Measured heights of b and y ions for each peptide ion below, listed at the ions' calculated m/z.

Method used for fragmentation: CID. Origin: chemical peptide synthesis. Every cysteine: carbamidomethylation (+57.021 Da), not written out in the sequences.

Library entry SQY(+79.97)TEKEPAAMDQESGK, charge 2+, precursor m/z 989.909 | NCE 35
291.166;4 [y3],
420.209;2 [y4],
433.190;3 [y8(2+)],
459.128;11 [b3],
468.708;2 [y9(2+)],
517.235;1 [y10(2+)],
522.208;1 [b8(2+)],
548.267;12 [y5],
560.175;4 [b4],
581.756;4 [y11(2+)],
593.245;2 [b10(2+)],
645.803;2 [y12(2+)],
658.765;4 [b11(2+)],
663.294;13 [y6],
689.218;13 [b5],
710.325;2 [y13(2+)],
716.279;29 [b12(2+)],
760.849;5 [y14(2+)],
780.308;4 [b13(2+)],
794.335;13 [y7],
817.313;16 [b6],
844.829;2 [b14(2+)],
865.372;27 [y8],
882.363;20 [y15(2+)],
888.345;6 [b15(2+)],
916.856;10 [b16(2+)],
936.409;11 [y9],
946.355;35 [b7],
1033.462;100 [y10],
1114.445;14 [b9],
1162.505;27 [y11],
1185.482;9 [b10],
1290.599;16 [y12],
1316.523;18 [b11],
1419.642;3 [y13],
1431.550;26 [b12],
1520.690;7 [y14],
1559.608;2 [b13],
1688.651;9 [b14],
1775.683;2 [b15],
1832.704;2 [b16]

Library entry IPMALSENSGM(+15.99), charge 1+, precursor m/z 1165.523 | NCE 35
342.185;2 [b3],
413.222;50 [b4],
424.150;10 [y4],
526.306;47 [b5],
553.192;10 [y5],
613.338;22 [b6],
640.224;55 [y6],
742.380;74 [b7],
753.308;36 [y7],
824.345;39 [y8],
856.423;100 [b8],
943.455;73 [b9],
955.386;29 [y9],
1000.477;60 [b10],
1052.439;61 [y10]

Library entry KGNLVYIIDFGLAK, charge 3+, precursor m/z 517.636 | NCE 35
218.150;5 [y2],
256.663;8 [b5(2+)],
268.166;1 [y5(2+)],
300.167;1 [b3],
325.679;4 [y6(2+)],
331.234;6 [y3],
338.195;10 [b6(2+)],
382.221;55 [y7(2+)],
388.255;13 [y4],
394.737;59 [b7(2+)],
413.251;10 [b4],
438.763;33 [y8(2+)],
451.279;43 [b8(2+)],
508.792;25 [b9(2+)],
512.319;10 [b5],
535.324;27 [y5],
569.829;1 [y10(2+)],
582.327;10 [b10(2+)],
610.837;11 [b11(2+)],
650.351;100 [y6],
667.379;12 [b12(2+)],
675.382;72 [b6],
683.392;2 [y12(2+)],
702.898;10 [b13(2+)],
711.903;2 [y13(2+)],
763.435;83 [y7],
788.466;74 [b7],
876.519;11 [y8],
901.551;2 [b8],
1016.578;2 [b9],
1039.582;7 [y9]

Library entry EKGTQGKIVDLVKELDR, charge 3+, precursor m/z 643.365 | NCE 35
258.145;1 [b2],
272.640;1 [b5(2+)],
290.146;2 [y2],
315.166;1 [b3],
330.687;10 [y5(2+)],
380.222;6 [y6(2+)],
403.230;10 [y3],
416.214;1 [b4],
436.764;29 [y7(2+)],
471.274;3 [b9(2+)],
494.277;7 [y8(2+)],
528.788;5 [b10(2+)],
532.273;36 [y4],
543.811;6 [y9(2+)],
544.273;5 [b5],
585.330;7 [b11(2+)],
600.353;46 [y10(2+)],
634.864;8 [b12(2+)],
660.367;46 [y5],
664.401;3 [y11(2+)],
692.912;22 [y12(2+)],
698.912;2 [b13(2+)],
729.389;3 [b7],
756.941;6 [y13(2+)],
759.436;17 [y6],
763.433;5 [b14(2+)],
807.465;15 [y14(2+)],
819.975;3 [b15(2+)],
835.975;100 [y15(2+)],
842.473;6 [b8],
872.520;9 [y7],
877.488;28 [b16(2+)],
900.023;2 [y16(2+)],
941.541;3 [b9],
987.547;9 [y8],
1056.568;7 [b10],
1086.615;4 [y9],
1199.699;2 [y10],
1268.721;2 [b12]

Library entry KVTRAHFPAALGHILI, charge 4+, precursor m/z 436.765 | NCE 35
132.102;2 [y1],
333.221;5 [y6(2+)],
336.863;8 [b9(3+)],
360.542;8 [b10(3+)],
368.739;3 [y7(2+)],
396.901;3 [y11(3+)],
398.237;4 [b11(3+)],
404.258;5 [y8(2+)],
420.746;2 [b7(2+)],
462.930;4 [b13(3+)],
495.329;1 [y4],
500.625;21 [b14(3+)],
504.791;6 [b9(2+)],
538.319;100 [b15(3+)],
540.309;22 [b10(2+)],
552.350;7 [y5],
665.434;3 [y6],
693.891;2 [b13(2+)],
736.472;2 [y7]

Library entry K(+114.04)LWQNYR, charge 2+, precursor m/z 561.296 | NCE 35
175.119;4 [y1],
338.182;9 [y2],
356.229;34 [b2],
383.685;2 [y5(2+)],
392.709;2 [b5(2+)],
452.225;19 [y3],
474.240;11 [b6(2+)],
542.309;39 [b3],
580.284;26 [y4],
670.367;7 [b4],
766.363;100 [y5],
784.410;5 [b5],
879.447;8 [y6],
947.473;6 [b6]

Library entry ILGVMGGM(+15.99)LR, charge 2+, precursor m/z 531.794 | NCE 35
175.119;7 [y1],
227.175;22 [b2],
284.197;9 [b3],
288.203;4 [y2],
340.665;6 [y6(2+)],
383.265;12 [b4],
390.199;3 [y7(2+)],
418.710;13 [y8(2+)],
435.238;1 [y3],
475.252;33 [y9(2+)],
492.260;7 [y4],
514.306;36 [b5],
549.281;13 [y5],
571.327;2 [b6],
680.322;54 [y6],
775.384;3 [b8],
779.390;6 [y7],
836.412;100 [y8],
888.468;8 [b9],
949.496;3 [y9]

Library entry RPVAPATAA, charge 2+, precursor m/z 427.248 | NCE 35
161.092;8 [y2],
254.161;1 [b2],
262.140;4 [y3],
347.206;13 [b7(2+)],
353.230;3 [b3],
382.724;100 [b8(2+)],
501.267;3 [y6],
592.357;9 [b6],
693.404;27 [b7],
764.441;4 [b8]

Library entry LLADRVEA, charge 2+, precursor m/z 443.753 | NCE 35
219.098;3 [y2],
227.175;35 [b2],
298.213;4 [b3],
334.708;1 [b6(2+)],
387.211;2 [y7(2+)],
399.229;35 [b7(2+)],
474.267;1 [y4],
569.341;2 [b5],
589.294;8 [y5],
660.331;100 [y6],
668.409;10 [b6],
773.415;4 [y7],
797.452;3 [b7]

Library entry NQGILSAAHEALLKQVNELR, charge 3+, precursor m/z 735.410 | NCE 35
243.109;6 [b2],
288.203;3 [y2],
300.130;8 [b3],
413.214;5 [b4],
500.301;1 [y8(2+)],
526.298;2 [b5],
531.289;2 [y4],
592.362;1 [y10(2+)],
630.357;2 [y5],
656.883;2 [y11(2+)],
659.859;2 [b13(2+)],
723.907;21 [b14(2+)],
725.412;4 [y12(2+)],
758.416;6 [y6],
760.931;8 [y13(2+)],
787.936;1 [b15(2+)],
796.449;12 [y14(2+)],
839.965;34 [y15(2+)],
886.510;3 [y7],
896.507;81 [y16(2+)],
953.049;15 [y17(2+)],
959.013;7 [b18(2+)],
981.560;100 [y18(2+)],
999.595;1 [y8],
1015.555;2 [b19(2+)],
1205.627;1 [b12],
1318.711;2 [b13]

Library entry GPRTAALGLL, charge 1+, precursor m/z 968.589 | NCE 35
311.183;12 [b3],
412.230;12 [b4],
483.267;9 [b5],
554.305;19 [b6],
667.389;22 [b7],
724.410;31 [b8],
814.515;100 [y8],
837.494;91 [b9],
911.567;16 [y9]

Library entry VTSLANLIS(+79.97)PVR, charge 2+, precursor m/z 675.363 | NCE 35
201.123;2 [b2],
274.187;3 [y2],
288.155;1 [b3],
371.240;33 [y3],
401.239;4 [b4],
439.728;1 [y7(2+)],
472.277;10 [b5],
475.247;2 [y8(2+)],
531.789;4 [y9(2+)],
538.238;77 [y4],
575.305;14 [y10(2+)],
586.320;6 [b6],
625.829;100 [y11(2+)],
651.323;50 [y5],
699.404;14 [b7],
764.407;18 [y6],
812.488;23 [b8],
878.450;46 [y7],
949.487;23 [y8],
979.486;2 [b9],
1062.571;5 [y9],
1149.603;11 [y10],
1175.607;4 [b11]